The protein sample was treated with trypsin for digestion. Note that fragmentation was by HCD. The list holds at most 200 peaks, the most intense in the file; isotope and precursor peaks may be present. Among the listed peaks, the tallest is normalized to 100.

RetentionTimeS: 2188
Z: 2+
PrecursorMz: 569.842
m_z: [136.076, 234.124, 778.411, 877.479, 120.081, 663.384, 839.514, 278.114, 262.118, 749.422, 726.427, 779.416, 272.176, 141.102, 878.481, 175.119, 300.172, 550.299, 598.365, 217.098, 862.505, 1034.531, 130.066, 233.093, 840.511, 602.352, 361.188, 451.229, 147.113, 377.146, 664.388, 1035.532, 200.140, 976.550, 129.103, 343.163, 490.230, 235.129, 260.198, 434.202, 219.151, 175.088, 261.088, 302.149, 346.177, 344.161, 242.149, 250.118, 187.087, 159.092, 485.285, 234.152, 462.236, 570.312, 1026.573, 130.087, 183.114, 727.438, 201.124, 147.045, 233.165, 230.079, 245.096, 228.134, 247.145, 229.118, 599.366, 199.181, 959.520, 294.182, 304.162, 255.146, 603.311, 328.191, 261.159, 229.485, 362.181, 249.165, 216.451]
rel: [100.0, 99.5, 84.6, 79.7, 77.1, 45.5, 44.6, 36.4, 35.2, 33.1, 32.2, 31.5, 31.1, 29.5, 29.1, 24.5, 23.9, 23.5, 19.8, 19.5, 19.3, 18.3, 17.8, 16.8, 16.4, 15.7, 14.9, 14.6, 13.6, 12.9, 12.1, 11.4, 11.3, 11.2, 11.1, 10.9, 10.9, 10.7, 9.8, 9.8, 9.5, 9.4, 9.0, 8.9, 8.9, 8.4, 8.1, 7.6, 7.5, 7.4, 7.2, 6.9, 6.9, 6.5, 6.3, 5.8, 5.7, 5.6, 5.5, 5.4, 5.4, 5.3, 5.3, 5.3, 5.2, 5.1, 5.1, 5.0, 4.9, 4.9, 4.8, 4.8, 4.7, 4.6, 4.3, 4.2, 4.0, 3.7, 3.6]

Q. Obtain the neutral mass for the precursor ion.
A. 1137.669 Da, where the mass equals 2 times (m/z − 1.00728).

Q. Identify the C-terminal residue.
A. That is arginine (R).

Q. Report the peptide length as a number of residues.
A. Number of residues: 9.

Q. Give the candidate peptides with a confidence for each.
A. LWIQLNVPR
Conf.: 99%

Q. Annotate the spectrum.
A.
| m/z | ion |
|---|---|
| 159.09 | immonium W |
| 175.12 | y1 |
| 255.15 | y2-NH3 |
| 272.18 | y2 |
| 300.17 | b2 |
| 485.29 | y4 |
| 598.37 | y5 |
| 599.37 | y5 isotope |
| 726.43 | y6 |
| 839.51 | y7 |
| 840.51 | y7 isotope |
Likely interfering peptide: NFVDIVFER, charge 2, m/z 569.80; its peaks: b2 262.12, y2 304.16, b3 361.19, y3 451.23, y4 550.30, y5 663.38, y6 778.41, y7 877.48